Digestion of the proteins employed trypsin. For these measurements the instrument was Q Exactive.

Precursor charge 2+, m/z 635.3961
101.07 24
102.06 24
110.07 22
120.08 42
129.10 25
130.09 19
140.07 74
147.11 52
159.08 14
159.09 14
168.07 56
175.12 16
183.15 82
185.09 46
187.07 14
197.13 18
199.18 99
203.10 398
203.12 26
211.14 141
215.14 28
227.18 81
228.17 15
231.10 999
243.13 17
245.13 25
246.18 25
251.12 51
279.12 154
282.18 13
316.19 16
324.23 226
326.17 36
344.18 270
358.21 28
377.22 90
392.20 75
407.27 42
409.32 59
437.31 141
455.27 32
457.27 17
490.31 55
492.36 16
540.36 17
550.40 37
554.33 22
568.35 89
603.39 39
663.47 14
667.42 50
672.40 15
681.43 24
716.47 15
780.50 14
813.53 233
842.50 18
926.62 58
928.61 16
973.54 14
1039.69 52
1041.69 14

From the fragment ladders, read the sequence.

Neutral mass 1268.778 Da (precursor m/z 635.3961, 2+).

Take water plus a proton (19.018) as the start and read the y series from the C-terminus:
y1 147.11: +128.09 = K
y2 246.18: +99.07 = V
y3 377.22: +131.04 = M
y4 490.31: +113.09 = L/I
y5 603.39: +113.08 = L/I
y6 716.47: +113.08 = L/I
y7 813.53: +97.06 = P
y8 926.62: +113.09 = L/I
y9 1039.69: +113.07 = L/I
How far from the last y ion to MH+? 230.09 = tentatively E + T, or M + V, order unknown

Stepping through the b ions from the N-terminus, beginning from a proton (1.007):
b2 231.10: +230.09 = tentatively E + T, or M + V, order unknown
b3 344.18: +113.08 = L/I
b4 457.27: +113.09 = L/I

These singly charged ions give only part of the sequence: {230.09}LLPLLLMVK. Each L may be isoleucine.

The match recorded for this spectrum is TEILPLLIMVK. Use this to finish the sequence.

- TE: calculated 230.090, observed 230.09
Its calculated mass is 1268.778 Da, and the precursor gives 1268.778.

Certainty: 0.99
Assigned peaks: {"Imm-E": 102.06, "y(1)-18": 129.10, "y(1)-17": 130.09, "y(1)": 147.11, "int. LP-28": 183.15, "int. IL-28": 199.18, "a(2)": 203.10, "int. LP": 211.14, "int. EI-28": 215.14, "int. IL": 227.18, "y(2)-18": 228.17, "b(2)": 231.10, "int. EI": 243.13, "int. IM": 245.13, "y(2)": 246.18, "a(3)": 316.19, "int. ILP": 324.23, "b(3)-18": 326.17, "b(3)": 344.18, "int. LIM": 358.21, "y(3)": 377.22, "y(7)^2": 407.27, "int. ILPL": 437.31, "b(4)": 457.27, "y(4)": 490.31, "int. PLLIM": 568.35, "y(5)": 603.39, "int. PLLIMV": 667.42, "y(6)": 716.47, "y(7)": 813.53, "y(8)": 926.62, "y(9)": 1039.69}